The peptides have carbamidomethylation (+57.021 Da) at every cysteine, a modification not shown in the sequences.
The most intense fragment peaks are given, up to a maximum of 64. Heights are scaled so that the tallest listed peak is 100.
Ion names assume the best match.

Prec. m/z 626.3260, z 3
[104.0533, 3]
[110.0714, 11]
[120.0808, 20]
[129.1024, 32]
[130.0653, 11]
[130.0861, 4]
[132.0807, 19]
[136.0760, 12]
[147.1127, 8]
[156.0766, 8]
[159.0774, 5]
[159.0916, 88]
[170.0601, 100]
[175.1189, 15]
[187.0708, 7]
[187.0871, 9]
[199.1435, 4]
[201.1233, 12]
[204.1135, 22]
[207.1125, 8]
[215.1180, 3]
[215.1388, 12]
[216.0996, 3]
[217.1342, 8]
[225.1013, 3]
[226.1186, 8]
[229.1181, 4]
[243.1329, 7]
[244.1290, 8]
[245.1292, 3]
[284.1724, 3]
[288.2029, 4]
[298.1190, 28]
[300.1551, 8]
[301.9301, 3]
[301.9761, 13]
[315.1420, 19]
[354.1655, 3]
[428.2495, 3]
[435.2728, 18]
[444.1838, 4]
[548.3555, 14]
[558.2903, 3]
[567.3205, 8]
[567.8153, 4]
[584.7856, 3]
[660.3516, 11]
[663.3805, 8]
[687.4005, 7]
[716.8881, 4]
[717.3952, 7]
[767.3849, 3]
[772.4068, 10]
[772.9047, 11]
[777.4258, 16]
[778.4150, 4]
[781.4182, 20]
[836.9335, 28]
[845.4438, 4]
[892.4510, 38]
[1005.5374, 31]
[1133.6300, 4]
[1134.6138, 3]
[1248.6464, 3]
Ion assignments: y(1) +R (175.1189) | y(2) +I (288.2029) | y(3) +F (435.2728) | y(4) +L (548.3555) | y(5) +D (663.3805) | y(6) +N (777.4258) | y(7) +D (892.4510) | y(8) +I (1005.5374) | y(9) +K (1133.6300) | y(9)²⁺ (567.3205) | y(11)²⁺ +AD (660.3516) | y(12)²⁺ +I (716.8881) | y(13)²⁺ +E (781.4182) | y(14)²⁺ +Q (845.4438) | b(2) +WQ (315.1420) | b(3) +E (444.1838) | y(13)-H2O²⁺ (772.4068) | y(13)-NH3²⁺ (772.9047) | y(14)-NH3²⁺ (836.9335) | b(2)-NH3 (298.1190) | internal-AD-CO (159.0774) | internal-AD (187.0708) | internal-ID-CO (201.1233) | internal-EI-CO (215.1388) | internal-ID (229.1181) | internal-EI (243.1329) | internal-DK (244.1290) | internal-IAD (300.1551) | internal-IADK (428.2495) | immonium F (120.0808) | immonium W (159.0916) | y(12)²⁺ 13C (717.3952)
Proposed peptides:
1) WQEIADKIDNDLFIR isolated at M+1 (confidence 0.90)
PTMs: none
Elemental formula: C85H130N22O26
Monoisotopic mass: 1874.9527 Da
Explained intensity: 59%
Order not fixed by the main ion series: A5-D6

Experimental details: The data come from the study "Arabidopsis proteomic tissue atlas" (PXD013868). The sample analysed here came from Arabidopsis thaliana. Conditions of this sample: strain: Columbia-0; genotype: wild type. Enzyme used for proteolysis: trypsin. For these measurements the instrument was Q Exactive HF and fragmentation was done by HCD.